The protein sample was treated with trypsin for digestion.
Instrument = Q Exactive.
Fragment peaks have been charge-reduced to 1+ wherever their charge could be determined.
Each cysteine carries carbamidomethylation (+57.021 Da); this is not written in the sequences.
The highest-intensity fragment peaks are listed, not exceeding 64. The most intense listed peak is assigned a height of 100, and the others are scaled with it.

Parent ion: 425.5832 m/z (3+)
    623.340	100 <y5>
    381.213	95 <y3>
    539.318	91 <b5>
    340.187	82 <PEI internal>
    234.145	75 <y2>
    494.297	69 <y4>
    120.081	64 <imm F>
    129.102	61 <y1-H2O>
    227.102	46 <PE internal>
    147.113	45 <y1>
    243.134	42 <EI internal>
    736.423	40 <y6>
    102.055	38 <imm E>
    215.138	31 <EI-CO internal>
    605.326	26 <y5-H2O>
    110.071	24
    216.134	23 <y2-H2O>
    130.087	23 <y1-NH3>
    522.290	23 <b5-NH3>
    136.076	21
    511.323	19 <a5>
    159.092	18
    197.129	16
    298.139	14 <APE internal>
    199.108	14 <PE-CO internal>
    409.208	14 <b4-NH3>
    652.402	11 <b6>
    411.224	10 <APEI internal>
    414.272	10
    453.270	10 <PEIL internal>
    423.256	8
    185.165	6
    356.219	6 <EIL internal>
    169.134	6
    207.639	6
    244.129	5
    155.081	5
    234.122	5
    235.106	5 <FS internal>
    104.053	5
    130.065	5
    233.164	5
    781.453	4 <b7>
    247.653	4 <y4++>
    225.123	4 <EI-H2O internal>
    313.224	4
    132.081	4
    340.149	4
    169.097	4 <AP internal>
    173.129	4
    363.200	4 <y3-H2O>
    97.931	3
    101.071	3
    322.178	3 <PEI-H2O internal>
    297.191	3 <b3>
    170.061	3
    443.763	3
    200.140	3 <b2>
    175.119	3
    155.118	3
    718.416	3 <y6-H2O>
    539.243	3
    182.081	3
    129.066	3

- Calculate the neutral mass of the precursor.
  Applying (m/z − 1.00728) × 3 yields 1273.728 Da.

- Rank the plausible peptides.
  KAPEILEIFSK
Confidence in the match: 99%

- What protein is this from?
  Small ribosomal subunit protein mS25 (NEMVEDRAFT_v1g184387, A7S159), residues 92 to 102.

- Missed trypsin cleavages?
  After K1; 1 in total.

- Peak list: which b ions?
  b2, b3, b5, b6 and b7.

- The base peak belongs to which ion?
  mz=623.340; ion=y5; description=the last 5 residues (EIFSK), charge 1+